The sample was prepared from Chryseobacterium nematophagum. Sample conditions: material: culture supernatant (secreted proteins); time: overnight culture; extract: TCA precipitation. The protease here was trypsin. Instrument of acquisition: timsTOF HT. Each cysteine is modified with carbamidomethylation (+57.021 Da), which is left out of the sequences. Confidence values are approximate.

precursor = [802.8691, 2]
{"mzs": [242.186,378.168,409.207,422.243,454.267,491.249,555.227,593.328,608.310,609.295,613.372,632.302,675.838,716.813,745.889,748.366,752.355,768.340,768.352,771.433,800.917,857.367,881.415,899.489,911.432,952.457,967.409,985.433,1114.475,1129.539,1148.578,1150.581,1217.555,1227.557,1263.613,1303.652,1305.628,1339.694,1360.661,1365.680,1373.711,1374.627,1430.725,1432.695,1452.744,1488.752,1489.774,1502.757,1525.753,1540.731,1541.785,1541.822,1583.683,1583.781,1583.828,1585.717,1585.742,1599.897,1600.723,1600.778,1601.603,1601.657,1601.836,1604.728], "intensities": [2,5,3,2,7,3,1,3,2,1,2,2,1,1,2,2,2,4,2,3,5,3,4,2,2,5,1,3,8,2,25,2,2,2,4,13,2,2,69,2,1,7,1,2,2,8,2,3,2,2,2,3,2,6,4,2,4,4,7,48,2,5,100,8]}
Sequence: TEFLEQTM[+15.9949]AEDFK (probable)
Modifications: oxidation on M8 | Precursor error: +10.0 ppm | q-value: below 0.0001 | From protein: Uncharacterized protein (D1632_12245, A0A3M7L6N4) | Protein's organism: Chryseobacterium nematophagum | Neutral mass: 1603.724 Da
Identified fragments: b3 = 378.17 | y3 = 409.21 | b4 = 491.25 | y5 = 609.30 | b6 = 748.37 | y7 = 857.37 | y8-H2O = 967.41 | y8 = 985.43 | y9 = 1114.48 | y10 = 1227.56 | y11 = 1374.63 | prec = 1604.73